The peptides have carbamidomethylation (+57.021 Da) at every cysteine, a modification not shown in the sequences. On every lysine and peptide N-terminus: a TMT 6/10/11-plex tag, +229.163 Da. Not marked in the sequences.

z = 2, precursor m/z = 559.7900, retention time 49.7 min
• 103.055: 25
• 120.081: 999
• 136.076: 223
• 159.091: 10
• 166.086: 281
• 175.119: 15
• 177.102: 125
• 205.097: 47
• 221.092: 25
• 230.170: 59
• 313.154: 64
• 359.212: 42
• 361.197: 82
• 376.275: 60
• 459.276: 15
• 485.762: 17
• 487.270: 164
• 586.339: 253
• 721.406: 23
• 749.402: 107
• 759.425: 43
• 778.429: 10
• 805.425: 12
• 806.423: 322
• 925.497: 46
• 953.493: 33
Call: EQVYGFF
Conf.: secure, 99%
Molecular formula: C52[13C]4H76N9[15N]O14 | Theoretical neutral mass: 1117.5647 Da | Precursor error: +0.7 ppm | Cleavages seen: 6 of 6 | Measured neutral mass: 1117.565 Da
Matched peaks:
- imm. F, 120.081
- b5, 806.423
- y1, 166.086
- b3, 586.339
- imm. Y, 136.076
- b2, 487.270
- GF-CO internal, 177.102
- b4, 749.402
- y2, 313.154
- intact tag, 230.170
- GF internal, 205.097
- a6, 925.497
- b1, 359.212
- b6, 953.493
- YG internal, 221.092
- a4, 721.406
- a2, 459.276
- a5, 778.429

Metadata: The sample comes from Oceanidesulfovibrio marinus. Cleavage enzyme: trypsin. The instrument was Q Exactive Plus, and the fragmentation method was HCD.